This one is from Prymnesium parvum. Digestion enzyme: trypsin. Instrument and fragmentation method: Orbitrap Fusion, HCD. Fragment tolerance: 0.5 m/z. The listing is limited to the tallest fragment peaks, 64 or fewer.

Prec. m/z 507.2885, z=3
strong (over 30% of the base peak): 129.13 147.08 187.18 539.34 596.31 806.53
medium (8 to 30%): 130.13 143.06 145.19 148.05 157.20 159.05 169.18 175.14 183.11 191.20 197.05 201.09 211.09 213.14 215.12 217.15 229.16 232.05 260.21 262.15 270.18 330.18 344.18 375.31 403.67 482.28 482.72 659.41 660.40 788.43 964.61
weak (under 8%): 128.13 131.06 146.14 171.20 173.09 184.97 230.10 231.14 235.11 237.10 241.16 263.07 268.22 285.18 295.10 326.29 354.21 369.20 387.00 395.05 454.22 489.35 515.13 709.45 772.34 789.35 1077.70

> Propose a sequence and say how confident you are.
TIEVLGTPINGLHR
Match probability: 0.99
Lower-ranked matches: none found

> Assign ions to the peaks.
a2	187.18
y7	806.53
y10++	539.34
y5	596.31
b2	215.12
y1	175.14
y9	964.61
y7++	403.67
y4	482.28
b3	344.18
y3++	213.14
b2-H2O	197.05
y9++	482.72
y6	709.45
y10	1077.70
y2-NH3	295.10

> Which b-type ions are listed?
b2 and b3.